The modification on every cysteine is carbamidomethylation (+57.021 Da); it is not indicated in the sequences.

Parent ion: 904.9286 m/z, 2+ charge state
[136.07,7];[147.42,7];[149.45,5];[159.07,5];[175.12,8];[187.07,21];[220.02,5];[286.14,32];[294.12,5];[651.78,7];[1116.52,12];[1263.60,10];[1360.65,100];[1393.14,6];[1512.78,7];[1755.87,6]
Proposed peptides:
- DAVYPFELQAYSSYR: good, 90%
Calculated monoisotopic mass: 1807.8417 Da
Share of listed intensity explained: 80%
Bond coverage: 6 of 14
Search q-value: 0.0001
Observed mass: 1807.843 Da
Explained peaks: immonium Y = 136.07, a2+ = 159.07, y1+ = 175.12, b2+ = 187.07, b3+ = 286.14, y9+ = 1116.52, y10+ = 1263.60, y11+ = 1360.65

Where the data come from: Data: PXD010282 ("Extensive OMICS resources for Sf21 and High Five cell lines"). The study's record names Spodoptera frugiperda and Trichoplusia ni. The sample: strain: High Five; material: cells; extract: tryptic peptides, high pH reversed-phase prefractionated; method: MaxQuant Andromeda peak list, HCD FTMS. Proteins were subjected to digestion with trypsin. The software merged each recognised isotope cluster into one peak at charge 1.